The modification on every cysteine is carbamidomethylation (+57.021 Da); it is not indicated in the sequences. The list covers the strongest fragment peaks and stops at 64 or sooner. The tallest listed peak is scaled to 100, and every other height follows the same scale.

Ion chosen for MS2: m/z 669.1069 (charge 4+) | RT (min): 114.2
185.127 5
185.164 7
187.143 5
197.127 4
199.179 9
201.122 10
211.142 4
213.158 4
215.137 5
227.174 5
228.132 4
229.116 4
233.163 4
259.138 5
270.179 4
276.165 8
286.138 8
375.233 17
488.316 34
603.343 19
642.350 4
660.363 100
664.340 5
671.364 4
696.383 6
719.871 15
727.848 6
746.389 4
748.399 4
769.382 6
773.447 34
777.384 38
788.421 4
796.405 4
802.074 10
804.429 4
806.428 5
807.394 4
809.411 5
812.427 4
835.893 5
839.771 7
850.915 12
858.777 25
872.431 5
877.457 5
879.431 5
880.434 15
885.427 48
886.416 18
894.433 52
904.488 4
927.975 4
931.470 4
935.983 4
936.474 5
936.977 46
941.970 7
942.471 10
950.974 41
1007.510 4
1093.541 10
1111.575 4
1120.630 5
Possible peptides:
1) VGIVFRGSSTRYDDFSLLGDLVTR	0.99
Calculated monoisotopic mass: 2672.3922 Da; Error: +2.3 ppm; Intensity explained: 72%; Measured neutral mass: 2672.398 Da; Order not fixed by the main ion series: V4-D13, T23-R24
Fragment ions:
185.127 5 ?
185.164 7 int IV-28
187.143 5 ?
197.127 4 ?
199.179 9 int LL-28
201.122 10 int SL
211.142 4 ?
213.158 4 int IV
215.137 5 ?
227.174 5 int LL
228.132 4 ?
229.116 4 int DL
233.163 4 ?
259.138 5 y2-17
270.179 4 b3
276.165 8 y2
286.138 8 int LGD
375.233 17 y3
488.316 34 y4
603.343 19 y5
642.350 4 y6-18
660.363 100 y6
664.340 5 ?
671.364 4 ?
696.383 6 ?
719.871 15 b13^2+
727.848 6 ?
746.389 4 ?
748.399 4 ?
769.382 6 ?
773.447 34 y7
777.384 38 b14^2+
788.421 4 ?
796.405 4 ?
802.074 10 y21^3+
804.429 4 ?
806.428 5 ?
807.394 4 ?
809.411 5 ?
812.427 4 ?
835.893 5 ?
839.771 7 y22^3+
850.915 12 b15^2+
858.777 25 y23^3+
872.431 5 ?
877.457 5 ?
879.431 5 ?
880.434 15 ?
885.427 48 b16-18^2+
886.416 18 ?
894.433 52 b16^2+
904.488 4 ?
927.975 4 ?
931.470 4 ?
935.983 4 ?
936.474 5 ?
936.977 46 ?
941.970 7 b17-18^2+
942.471 10 b17-17^2+
950.974 41 b17^2+
1007.510 4 b18^2+
1093.541 10 b20^2+
1111.575 4 ?
1120.630 5 y10

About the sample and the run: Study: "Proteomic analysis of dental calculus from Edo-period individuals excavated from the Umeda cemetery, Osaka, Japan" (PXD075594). Calculus (<10 mg) decalcified with EDTA (Tryps-IN protocol); EDTA supernatant and washed pellet fractions digested with trypsin and Lys-C, C18 StageTip cleanup; LC-MS/MS on Orbitrap Q Exactive Plus. The enzyme used for digestion was trypsin. Fragmentation: HCD; instrument: Q Exactive Plus.